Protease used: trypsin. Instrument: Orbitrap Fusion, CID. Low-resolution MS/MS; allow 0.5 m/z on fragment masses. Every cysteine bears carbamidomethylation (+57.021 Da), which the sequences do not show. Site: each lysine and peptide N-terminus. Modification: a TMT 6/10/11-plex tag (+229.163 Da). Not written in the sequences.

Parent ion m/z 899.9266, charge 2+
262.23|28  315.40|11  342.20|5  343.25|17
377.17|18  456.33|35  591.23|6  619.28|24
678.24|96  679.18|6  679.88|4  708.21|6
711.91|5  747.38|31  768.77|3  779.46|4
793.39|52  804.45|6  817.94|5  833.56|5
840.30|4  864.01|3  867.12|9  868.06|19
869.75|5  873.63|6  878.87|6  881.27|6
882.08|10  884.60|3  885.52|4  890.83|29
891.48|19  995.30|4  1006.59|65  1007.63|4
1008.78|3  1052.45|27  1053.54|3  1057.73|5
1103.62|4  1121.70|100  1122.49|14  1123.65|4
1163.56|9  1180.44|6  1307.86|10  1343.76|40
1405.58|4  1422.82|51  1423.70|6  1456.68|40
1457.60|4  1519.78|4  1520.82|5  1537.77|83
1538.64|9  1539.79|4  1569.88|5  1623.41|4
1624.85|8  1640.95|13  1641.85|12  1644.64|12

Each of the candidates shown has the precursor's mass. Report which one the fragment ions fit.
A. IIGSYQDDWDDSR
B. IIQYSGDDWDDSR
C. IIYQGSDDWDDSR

Chosen: C (IIYQGSDDWDDSR).

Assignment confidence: 99%
Peak labels: 262.23 y2 | 315.40 a1 | 343.25 b1 | 377.17 y3 | 456.33 b2 | 619.28 b3 | 678.24 y5 | 679.18 y5 isotope | 747.38 b4 | 793.39 y6 | 804.45 b5 | 873.63 b6-H2O | 890.83 precursor-H2O++ | 995.30 y8 | 1006.59 b7 | 1007.63 b7 isotope | 1052.45 y9 | 1053.54 y9 isotope | 1103.62 b8-H2O | 1121.70 b8 | 1163.56 y10-NH3 | 1180.44 y10 | 1307.86 b9 | 1343.76 y11 | 1405.58 b10-NH3 | 1422.82 b10 | 1423.70 b10 isotope | 1456.68 y12 | 1457.60 y12 isotope | 1519.78 b11-H2O | 1520.82 b11-NH3 | 1537.77 b11 | 1538.64 b11 isotope | 1624.85 b12